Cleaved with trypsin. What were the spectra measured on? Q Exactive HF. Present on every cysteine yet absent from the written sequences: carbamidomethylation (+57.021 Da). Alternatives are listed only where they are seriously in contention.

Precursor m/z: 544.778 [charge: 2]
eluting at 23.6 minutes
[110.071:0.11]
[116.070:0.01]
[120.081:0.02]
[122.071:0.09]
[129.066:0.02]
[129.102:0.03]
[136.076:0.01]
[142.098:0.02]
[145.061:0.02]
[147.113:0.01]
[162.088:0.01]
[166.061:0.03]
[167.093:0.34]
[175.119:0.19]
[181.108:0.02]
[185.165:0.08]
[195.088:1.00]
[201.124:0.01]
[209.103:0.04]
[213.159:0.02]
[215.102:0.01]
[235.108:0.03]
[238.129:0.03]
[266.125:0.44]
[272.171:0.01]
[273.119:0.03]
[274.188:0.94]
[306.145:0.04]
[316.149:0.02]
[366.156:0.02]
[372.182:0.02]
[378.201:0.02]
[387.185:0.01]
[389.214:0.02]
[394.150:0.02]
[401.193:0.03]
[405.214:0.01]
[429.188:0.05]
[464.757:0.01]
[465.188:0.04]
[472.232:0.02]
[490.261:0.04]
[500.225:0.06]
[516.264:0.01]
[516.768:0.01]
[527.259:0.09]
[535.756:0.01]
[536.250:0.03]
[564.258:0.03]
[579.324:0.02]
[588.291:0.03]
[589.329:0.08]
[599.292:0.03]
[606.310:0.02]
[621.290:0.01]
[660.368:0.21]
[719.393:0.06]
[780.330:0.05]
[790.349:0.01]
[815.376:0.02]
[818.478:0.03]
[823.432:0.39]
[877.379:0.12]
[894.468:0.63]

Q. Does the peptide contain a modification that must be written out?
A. No.

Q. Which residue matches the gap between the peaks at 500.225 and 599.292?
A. The difference is 99.067, which corresponds to valine (V), residue mass 99.068.

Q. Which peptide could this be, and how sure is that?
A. GHAYAVTDVR
Reliability: 99%
Alternatives: none

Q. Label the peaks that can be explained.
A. y1 (175.119); y2 (274.188); y3 (389.214); y4 (490.261); y5 (589.329); y6 (660.368); y7 (823.432); y8 (894.468); y9^2 (516.264); b2 (195.088); b3 (266.125); b4 (429.188); b5 (500.225); b6 (599.292); b8 (815.376); a2 (167.093); a3 (238.129); a4 (401.193); a5 (472.232); internal-HA-28 (181.108); internal-VT (201.124); internal-HA (209.103); internal-DV (215.102); internal-AY (235.108); internal-AYA (306.145); internal-VTD (316.149); internal-AVTD (387.185); internal-AYAV (405.214); imm. H (110.071); imm. Y (136.076); y9^2 13C (516.768)

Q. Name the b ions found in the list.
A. b2, b3, b4, b5, b6 and b8.

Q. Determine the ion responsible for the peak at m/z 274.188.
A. m/z 274.188: y2, the last 2 residues (VR), charge 1+.

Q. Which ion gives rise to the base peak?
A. Ion b2 is the peak at m/z 195.088: the first 2 residues (GH), charge 1+.